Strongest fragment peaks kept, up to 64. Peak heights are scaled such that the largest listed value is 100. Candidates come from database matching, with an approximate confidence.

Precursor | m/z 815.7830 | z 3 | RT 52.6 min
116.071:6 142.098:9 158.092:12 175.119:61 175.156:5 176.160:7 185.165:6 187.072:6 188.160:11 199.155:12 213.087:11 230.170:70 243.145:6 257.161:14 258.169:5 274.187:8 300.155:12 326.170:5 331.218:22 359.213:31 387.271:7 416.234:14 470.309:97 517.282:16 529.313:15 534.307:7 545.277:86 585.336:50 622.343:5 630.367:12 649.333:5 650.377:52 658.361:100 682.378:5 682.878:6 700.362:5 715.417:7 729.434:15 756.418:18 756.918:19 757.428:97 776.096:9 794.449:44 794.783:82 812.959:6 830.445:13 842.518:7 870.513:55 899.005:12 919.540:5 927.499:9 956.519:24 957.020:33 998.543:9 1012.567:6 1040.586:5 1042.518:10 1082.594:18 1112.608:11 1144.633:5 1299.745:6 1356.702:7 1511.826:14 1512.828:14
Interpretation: [TMT6plex]-EGELVLPDLEK[TMT6plex]DDM[Oxidation]IVR (99%)
Formula: C101[13C]8H183N23[15N]2O35S; Error: +1.4 ppm; Cleavages seen: 12 of 16; Protein: LIM domain only 7 (Lmo7, A0AAQ4VMW3); Protein positions: 504-520; Observed mass: 2444.327 Da
Fragment ions:
* 158.092 = y1-NH3
* 175.119 = y1
* 187.072 = int GE
* 213.087 = int PD
* 230.170 = tag ion
* 257.161 = y2-NH3
* 274.187 = y2
* 300.155 = int GEL
* 326.170 = int LPD
* 331.218 = a1
* 359.213 = b1
* 387.271 = y3
* 416.234 = b2
* 470.309 = y4-CH4SO
* 517.282 = a3
* 534.307 = y4
* 545.277 = b3
* 585.336 = y5-CH4SO
* 630.367 = a4
* 649.333 = y5
* 650.377 = y9-CH4SO++
* 658.361 = b4
* 682.378 = y9++
* 682.878 = y9++ isotope
* 700.362 = y6-CH4SO
* 715.417 = int DLEK[TMT6plex]
* 729.434 = a5
* 757.428 = b5
* 794.449 = precursor-CH4SO+++
* 794.783 = precursor-CH4SO+++ isotope
* 842.518 = a6
* 870.513 = b6
* 899.005 = b12++
* 927.499 = int PDLEK[TMT6plex]D
* 956.519 = b13++
* 957.020 = b13++ isotope
* 1082.594 = b8
* 1299.745 = y9-CH4SO
* 1511.826 = y11-CH4SO
* 1512.828 = y11-CH4SO isotope

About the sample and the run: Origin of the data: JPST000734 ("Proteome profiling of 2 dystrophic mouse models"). The sample under study is from Mus musculus. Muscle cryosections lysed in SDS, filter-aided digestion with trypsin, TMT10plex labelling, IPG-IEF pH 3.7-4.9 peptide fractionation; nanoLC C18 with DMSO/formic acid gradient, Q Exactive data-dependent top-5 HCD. Experimental condition: strain: C57BL/6 background; material: tibialis anterior muscle; health: mixed: healthy and Duchenne muscular dystrophy models; time: 16 weeks of age; multiplexed genotypes: wild type, mdx, mdx52 (3 mice each); fraction: IEF fraction 17. The sample was digested using trypsin. Precursors were fragmented using HCD; instrument: Q Exactive.